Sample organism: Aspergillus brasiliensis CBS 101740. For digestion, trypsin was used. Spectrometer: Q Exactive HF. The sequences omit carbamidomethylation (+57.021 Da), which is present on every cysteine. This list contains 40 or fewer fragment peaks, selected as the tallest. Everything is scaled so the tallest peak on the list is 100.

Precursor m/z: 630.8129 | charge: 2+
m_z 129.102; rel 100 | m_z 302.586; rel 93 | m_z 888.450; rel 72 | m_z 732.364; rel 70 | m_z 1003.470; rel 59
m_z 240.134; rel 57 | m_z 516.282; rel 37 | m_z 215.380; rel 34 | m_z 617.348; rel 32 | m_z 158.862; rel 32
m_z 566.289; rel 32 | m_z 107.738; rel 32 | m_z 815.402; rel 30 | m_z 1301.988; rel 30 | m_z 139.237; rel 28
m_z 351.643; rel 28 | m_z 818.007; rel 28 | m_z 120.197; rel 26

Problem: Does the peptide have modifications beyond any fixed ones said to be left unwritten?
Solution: No reportable modification.

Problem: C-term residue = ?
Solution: The residue is arginine (R).

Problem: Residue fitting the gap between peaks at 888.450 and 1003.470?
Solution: The residue matching the gap of 115.020 is aspartate (D), residue mass 115.027.

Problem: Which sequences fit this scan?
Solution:
1. EKDGVDTGGQVR, firm, 99%

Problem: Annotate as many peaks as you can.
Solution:
  516.28 y5
  617.35 y6
  732.36 y7
  888.45 y9
  1003.47 y10
  566.29 y11++
  240.13 b2-H2O